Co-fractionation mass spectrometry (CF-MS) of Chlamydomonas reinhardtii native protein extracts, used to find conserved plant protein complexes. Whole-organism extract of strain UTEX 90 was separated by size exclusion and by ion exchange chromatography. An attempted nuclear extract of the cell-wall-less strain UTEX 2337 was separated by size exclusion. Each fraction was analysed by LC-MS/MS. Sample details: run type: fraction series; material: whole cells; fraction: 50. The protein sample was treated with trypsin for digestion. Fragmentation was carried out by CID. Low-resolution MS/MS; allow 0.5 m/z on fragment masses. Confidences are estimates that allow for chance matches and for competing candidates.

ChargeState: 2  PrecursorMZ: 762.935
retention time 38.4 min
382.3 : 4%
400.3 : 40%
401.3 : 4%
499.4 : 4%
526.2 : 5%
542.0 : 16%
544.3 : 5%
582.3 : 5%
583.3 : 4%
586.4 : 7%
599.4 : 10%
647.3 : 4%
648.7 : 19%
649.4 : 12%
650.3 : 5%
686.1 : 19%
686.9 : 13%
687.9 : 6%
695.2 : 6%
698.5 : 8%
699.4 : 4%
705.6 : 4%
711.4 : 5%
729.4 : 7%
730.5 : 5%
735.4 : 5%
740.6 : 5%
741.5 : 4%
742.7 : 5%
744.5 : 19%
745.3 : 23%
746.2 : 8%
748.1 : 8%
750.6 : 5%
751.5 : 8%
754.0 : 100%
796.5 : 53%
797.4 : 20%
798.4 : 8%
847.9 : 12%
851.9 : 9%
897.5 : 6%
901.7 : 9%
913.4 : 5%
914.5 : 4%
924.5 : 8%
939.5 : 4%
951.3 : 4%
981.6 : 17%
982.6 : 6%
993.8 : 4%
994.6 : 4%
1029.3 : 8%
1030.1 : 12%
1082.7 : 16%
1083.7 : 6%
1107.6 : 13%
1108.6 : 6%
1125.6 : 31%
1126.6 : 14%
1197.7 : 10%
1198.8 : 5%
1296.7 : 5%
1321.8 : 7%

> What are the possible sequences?
EVVDTGKPLSVPVGK (prob. 99%)

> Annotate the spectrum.
mz,ion
754.0,precursor-H2O^2+
796.5,y(8)
400.3,y(4)
1125.6,b(11)
797.4,y(8) iso1
981.6,y(10)
1082.7,y(11)
542.0,y(11)^2+
1126.6,b(11) iso1
1107.6,b(11)-H2O
1197.7,y(12)
599.4,y(12)^2+
698.5,y(14)^2+
924.5,y(9)
1321.8,b(13)
729.4,b(7)
586.4,y(6)
982.6,y(10) iso1
1083.7,y(11) iso1
1198.8,y(12) iso1
544.3,b(5)
711.4,b(7)-H2O
526.2,b(5)-H2O
1296.7,y(13)
499.4,y(5)
401.3,y(4) iso1
382.3,y(4)-H2O
939.5,b(9)